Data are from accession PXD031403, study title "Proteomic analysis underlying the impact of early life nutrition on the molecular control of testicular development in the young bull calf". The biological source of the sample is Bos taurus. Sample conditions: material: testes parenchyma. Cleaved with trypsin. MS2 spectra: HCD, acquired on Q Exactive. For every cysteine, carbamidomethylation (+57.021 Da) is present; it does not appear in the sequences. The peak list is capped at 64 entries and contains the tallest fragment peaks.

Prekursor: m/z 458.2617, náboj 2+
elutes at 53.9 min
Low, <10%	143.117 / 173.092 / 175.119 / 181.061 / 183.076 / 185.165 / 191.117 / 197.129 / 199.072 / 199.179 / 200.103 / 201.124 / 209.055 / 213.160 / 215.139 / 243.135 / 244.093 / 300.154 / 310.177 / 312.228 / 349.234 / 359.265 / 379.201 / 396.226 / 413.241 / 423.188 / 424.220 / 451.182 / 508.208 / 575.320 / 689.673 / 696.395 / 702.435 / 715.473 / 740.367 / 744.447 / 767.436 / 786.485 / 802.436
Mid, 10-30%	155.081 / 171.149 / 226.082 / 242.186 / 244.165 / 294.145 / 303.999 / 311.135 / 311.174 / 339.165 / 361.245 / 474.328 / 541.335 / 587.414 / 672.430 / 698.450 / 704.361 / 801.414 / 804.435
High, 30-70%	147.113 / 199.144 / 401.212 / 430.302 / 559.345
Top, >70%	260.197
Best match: ENLEGIIK
Conf.: 0.99
Formula: C40H70N10O14
Cleavages seen: 5 of 7
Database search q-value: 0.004
Source protein: Golgin B1 (GOLGB1, A0AAA9SMB5)
Residues: 2346-2353
Peak identities:
- y(1), 147.11
- y(2), 260.20
- y(4), 430.30
- y(5), 559.35
- y(6), 672.43
- b(2), 244.09
- y(2)-H2O, 242.19
- y(5)-H2O, 541.34
- b(2)-H2O, 226.08
- b(3)-H2O, 339.17
- int LEG, 300.15
- int LEGI, 413.24